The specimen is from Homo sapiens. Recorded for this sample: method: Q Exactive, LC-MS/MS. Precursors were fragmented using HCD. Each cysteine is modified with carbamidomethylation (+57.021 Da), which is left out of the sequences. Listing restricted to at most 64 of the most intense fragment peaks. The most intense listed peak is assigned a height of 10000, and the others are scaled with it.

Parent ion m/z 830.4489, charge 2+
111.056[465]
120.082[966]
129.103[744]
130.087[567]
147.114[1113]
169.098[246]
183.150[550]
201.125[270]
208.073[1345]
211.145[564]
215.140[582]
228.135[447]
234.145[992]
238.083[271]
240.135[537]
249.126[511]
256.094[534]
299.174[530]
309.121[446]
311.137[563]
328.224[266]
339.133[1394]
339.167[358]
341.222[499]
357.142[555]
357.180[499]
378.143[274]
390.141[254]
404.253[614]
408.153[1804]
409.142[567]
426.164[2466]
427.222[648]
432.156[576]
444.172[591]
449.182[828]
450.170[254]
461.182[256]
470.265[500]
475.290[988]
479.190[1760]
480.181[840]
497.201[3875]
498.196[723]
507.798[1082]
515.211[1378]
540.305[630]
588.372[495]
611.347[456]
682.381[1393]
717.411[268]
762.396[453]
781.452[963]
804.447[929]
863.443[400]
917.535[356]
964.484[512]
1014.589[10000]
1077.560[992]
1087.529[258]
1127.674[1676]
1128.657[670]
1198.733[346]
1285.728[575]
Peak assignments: 147.11 (y1 +K), 234.15 (y2 +S), 404.25 (y4 +AV), 475.29 (y5 +A), 588.37 (y6 +I), 717.41 (y7 +E), 804.45 (y8 +S), 917.54 (y9 +I), 1014.59 (y10 +P), 507.80 (y10 2+), 1127.67 (y11 +L), 129.10 (y1-H2O), 130.09 (y1-NH3), 256.09 (b3-H2O), 357.14 (b4-H2O), 444.17 (b5-H2O), 515.21 (b6-H2O), 427.22 (internal-PISE), 540.31 (internal-PISEI), 611.35 (internal-PISEIA)
Interpretation: ASN(deam)TSALPISEIAAVSK - very strong
PTMs: deamidation on N3 | Calculated monoisotopic mass: 1658.8727 Da | Precursor error: +6.4 ppm | Intensity explained: 43% | Bonds covered: 10 of 16 | Protein: Trifunctional enzyme subunit alpha, mitochondrial (HADHA, P40939) | Residues the ladder does not order: A1-A6, A14-V15